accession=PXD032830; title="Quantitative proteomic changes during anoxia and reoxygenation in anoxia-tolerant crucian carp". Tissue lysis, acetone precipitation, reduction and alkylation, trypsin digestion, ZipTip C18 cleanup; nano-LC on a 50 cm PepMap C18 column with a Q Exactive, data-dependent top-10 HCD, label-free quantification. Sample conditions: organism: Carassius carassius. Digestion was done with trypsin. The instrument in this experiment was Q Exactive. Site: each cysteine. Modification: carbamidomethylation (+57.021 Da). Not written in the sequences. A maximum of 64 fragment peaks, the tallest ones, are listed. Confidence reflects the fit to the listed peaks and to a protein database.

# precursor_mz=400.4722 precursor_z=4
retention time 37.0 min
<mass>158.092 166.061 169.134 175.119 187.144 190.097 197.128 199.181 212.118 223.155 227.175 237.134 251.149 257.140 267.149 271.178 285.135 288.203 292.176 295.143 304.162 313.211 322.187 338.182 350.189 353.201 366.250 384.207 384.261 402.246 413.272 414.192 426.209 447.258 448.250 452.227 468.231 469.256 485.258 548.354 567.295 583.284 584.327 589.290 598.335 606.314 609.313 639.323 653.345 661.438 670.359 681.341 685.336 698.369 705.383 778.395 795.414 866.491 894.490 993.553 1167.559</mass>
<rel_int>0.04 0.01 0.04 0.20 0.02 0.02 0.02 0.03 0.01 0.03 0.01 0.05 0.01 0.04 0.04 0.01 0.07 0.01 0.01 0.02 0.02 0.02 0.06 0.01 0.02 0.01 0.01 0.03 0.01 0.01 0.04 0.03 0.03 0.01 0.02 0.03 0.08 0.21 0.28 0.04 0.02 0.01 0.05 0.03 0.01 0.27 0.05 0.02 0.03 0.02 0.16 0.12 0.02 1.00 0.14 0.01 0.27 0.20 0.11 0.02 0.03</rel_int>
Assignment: RRGDVNPVVHFFR
How sure: very high
Modifications: none; Precursor mass error: +0.4 ppm; Precursor neutral mass: 1597.860 Da
Interpreted peaks:
158.092,y1-NH3
169.134,int PV-CO
175.119,y1
197.128,int PV
237.134,int VH
257.140,int HF-CO
267.149,int FF-CO
285.135,int HF
295.143,int FF
313.211,b2
322.187,y2
452.227,y3-NH3
468.231,b4-NH3
469.256,y3
485.258,b4
567.295,b5-NH3
584.327,b5
589.290,y4-NH3
606.314,y4
681.341,b6-NH3
698.369,b6
705.383,y5
778.395,b7-NH3
795.414,b7
866.491,a8
894.490,b8
993.553,b9